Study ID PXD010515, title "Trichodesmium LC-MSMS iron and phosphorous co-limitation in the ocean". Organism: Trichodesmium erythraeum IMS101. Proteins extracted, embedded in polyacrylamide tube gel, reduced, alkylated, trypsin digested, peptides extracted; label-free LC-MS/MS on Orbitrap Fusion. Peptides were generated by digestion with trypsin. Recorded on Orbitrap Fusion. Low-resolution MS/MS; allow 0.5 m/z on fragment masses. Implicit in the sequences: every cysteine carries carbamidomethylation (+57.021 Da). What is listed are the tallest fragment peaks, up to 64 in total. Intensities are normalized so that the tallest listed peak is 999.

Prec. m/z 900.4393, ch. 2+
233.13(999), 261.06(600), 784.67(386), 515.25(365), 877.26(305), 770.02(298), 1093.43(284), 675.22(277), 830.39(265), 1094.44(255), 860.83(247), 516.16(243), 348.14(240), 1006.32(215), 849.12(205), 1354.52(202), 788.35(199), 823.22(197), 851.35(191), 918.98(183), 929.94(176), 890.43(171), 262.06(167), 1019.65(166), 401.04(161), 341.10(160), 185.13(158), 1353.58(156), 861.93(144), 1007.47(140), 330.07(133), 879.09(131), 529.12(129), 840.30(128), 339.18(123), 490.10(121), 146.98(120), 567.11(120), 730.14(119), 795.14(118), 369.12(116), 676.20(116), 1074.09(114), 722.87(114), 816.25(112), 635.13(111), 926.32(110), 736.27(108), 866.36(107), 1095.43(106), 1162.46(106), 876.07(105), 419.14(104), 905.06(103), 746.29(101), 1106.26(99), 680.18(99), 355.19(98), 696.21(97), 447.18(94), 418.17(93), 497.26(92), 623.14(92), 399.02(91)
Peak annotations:
y1 146.98
y4 418.17
y5 515.25
y6 675.22
y7 788.35
y9 1006.32
y10 1093.43
y12 1353.58
b2 261.06
b4 447.18
a2 233.13
a4 419.14
a12 1354.52
y6 M+1 676.20
y9 M+1 1007.47
Proposed peptide: FLADPYSSMICPSAIK
ID confidence: very strong, 99%
Modifications: only the fixed ones | Elemental formula: C81H126N18O24S2 | Intensity explained: 35% | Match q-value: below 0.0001 | Source protein: Extracellular solute-binding protein, family 5 (Tery_1920, Q113Z9) | Species: Trichodesmium erythraeum